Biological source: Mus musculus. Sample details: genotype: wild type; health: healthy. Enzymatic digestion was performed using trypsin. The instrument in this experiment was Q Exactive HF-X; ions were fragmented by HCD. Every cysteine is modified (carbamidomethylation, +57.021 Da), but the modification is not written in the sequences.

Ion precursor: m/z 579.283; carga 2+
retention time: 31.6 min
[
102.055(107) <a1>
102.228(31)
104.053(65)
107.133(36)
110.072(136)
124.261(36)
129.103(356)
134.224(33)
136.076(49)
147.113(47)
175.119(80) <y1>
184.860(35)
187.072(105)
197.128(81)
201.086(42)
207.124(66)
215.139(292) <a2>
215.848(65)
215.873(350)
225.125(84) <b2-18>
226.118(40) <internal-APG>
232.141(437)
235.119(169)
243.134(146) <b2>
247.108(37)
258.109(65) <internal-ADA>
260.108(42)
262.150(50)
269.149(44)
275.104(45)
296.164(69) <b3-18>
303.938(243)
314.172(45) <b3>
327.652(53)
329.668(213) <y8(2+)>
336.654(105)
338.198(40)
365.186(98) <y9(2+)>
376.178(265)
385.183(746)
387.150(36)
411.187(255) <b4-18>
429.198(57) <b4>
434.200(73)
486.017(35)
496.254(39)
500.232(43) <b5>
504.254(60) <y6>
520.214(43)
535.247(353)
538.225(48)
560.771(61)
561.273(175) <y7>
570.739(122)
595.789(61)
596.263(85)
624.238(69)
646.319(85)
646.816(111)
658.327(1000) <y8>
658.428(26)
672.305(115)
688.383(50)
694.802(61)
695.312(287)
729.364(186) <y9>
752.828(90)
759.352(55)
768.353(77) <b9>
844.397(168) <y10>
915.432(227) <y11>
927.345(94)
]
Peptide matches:
1. ELADAPGGGGGTR (confidence 0.99)
Chemical formula: C46H76N16O19
Calculated mass: 1156.5473 Da
Bonds covered: 8 of 12
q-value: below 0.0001